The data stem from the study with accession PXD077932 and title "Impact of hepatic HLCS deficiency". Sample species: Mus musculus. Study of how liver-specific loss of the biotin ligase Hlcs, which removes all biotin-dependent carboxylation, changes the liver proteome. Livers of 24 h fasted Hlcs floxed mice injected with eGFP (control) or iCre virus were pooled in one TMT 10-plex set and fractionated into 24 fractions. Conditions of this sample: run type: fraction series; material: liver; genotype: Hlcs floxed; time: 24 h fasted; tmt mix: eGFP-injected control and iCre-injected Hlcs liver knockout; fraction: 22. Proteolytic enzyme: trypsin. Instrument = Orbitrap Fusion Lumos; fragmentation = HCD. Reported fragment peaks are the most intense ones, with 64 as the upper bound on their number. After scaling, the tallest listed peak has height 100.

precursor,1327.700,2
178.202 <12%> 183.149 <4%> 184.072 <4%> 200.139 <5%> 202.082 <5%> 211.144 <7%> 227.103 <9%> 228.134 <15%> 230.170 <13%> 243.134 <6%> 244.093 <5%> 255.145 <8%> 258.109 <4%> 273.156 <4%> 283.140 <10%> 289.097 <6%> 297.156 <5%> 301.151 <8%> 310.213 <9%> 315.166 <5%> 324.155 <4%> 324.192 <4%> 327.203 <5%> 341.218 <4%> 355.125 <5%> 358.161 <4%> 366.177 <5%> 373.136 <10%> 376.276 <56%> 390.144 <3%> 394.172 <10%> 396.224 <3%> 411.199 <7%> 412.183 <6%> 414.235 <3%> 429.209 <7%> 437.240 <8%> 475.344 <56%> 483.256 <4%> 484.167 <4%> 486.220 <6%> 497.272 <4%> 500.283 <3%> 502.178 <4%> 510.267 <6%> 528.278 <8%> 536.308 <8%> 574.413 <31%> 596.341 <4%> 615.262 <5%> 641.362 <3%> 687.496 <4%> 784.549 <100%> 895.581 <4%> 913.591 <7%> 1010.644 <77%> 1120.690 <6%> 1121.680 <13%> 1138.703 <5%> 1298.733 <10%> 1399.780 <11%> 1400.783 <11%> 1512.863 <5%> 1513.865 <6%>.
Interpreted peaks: 784.549: y5+, 1010.644: y7+, 376.276: y1+, 475.344: y2+, 574.413: y3+, 228.134: internal VQ, 1121.680: y8-NH3+, 230.170: cleaved tag, 1400.783: y10+ iso1, 1399.780: y10+, 1298.733: y9+, 283.140: b4-H2O+, 373.136: internal EDQ, 227.103: internal PE, 310.213: internal PLV, 301.151: b4+, 437.240: internal PEPL, 536.308: internal PEPLV, 528.278: b6+, 429.209: b5+, 411.199: b5-H2O+, 211.144: internal PL, 913.591: y6+, 412.183: b5-NH3+, 289.097: internal C[+57.0215]Q, 1513.865: y11+ iso1, 486.220: internal LEDQ, 243.134: internal LE, 1120.690: y8-H2O+, 510.267: b6-H2O+, 200.139: internal VQ-CO, 297.156: internal SVQ-H2O, 202.082: b3+, 244.093: internal DQ, 315.166: internal SVQ, 1512.863: y11+, 1138.703: y8+, 355.125: internal EDQ-H2O, 327.203: internal VQV, 183.149: internal PL-CO, 895.581: y6-H2O+, 324.155: internal PEP, 358.161: internal LED, 687.496: y4+, 273.156: a4+, 184.072: b3-H2O+, 341.218: internal QVL, 502.178: internal EDQE, 258.109: internal QE, 500.283: a6+, 641.362: b7+, 390.144: internal TC[+57.0215]Q, 414.235: internal SVQV
Interpretation: GGSVQVLEDQELTC[+57.0215]QPEPLVVK[+229.1629]
Estimated confidence: high
Chemical formula: C112[13C]4H193N28[15N]O39S; Monoisotopic mass: 2653.3836 Da; Explained intensity: 91%; Backbone bonds with an ion: 16 of 21; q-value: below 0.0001; Order taken from the database: G1-S3, E8-E11